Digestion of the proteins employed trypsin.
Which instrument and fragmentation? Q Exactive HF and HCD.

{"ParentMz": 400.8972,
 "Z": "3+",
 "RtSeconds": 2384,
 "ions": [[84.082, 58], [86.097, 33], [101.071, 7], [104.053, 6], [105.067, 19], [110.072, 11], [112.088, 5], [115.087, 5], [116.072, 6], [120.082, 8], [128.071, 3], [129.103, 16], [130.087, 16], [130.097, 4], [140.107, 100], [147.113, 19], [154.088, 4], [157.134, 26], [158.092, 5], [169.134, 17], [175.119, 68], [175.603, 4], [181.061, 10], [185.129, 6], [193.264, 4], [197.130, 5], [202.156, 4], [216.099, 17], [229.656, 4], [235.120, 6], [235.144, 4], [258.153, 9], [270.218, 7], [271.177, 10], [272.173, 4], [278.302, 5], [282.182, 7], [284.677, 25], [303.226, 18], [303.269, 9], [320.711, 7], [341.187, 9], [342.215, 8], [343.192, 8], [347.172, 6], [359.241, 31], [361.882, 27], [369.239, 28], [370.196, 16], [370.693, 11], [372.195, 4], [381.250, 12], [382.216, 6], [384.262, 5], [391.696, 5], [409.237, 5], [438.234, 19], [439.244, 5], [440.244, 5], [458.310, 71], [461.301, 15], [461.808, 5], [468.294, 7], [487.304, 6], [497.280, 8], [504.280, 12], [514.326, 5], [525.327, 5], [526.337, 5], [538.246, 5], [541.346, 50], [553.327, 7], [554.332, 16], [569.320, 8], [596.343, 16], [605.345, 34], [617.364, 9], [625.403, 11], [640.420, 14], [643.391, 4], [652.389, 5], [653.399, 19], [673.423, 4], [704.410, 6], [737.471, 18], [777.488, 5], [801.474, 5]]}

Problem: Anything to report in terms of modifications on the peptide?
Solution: Yes (propionylation on K3, oxidation on M6 and propionylation on K8).

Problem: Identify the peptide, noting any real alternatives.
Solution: SQK(+56.03)PVM(+15.99)VK(+56.03)R (fairly high, 85%)

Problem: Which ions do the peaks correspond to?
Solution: 175.12 is y(1), 359.24 is y(2), 458.31 is y(3), 229.66 is y(3)++, 605.35 is y(4), 704.41 is y(5), 801.47 is y(6), 216.10 is b(2), 497.28 is b(4), 596.34 is b(5), 372.20 is b(6)++, 158.09 is y(1)-NH3, 342.22 is y(2)-NH3, 541.35 is y(4)-CH4SO, 640.42 is y(5)-CH4SO, 737.47 is y(6)-CH4SO, 382.22 is b(3)-H2O, 381.25 is internal K(+56.03)PV, 101.07 is imm Q, 104.05 is imm M, 112.09 is imm R-NH3

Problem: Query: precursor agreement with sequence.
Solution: m/z calculated: 400.8972. Resulting error: +0.1 ppm.

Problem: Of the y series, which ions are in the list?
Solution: y1, y2, y3, y4, y5 and y6.

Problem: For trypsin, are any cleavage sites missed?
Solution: No site was missed.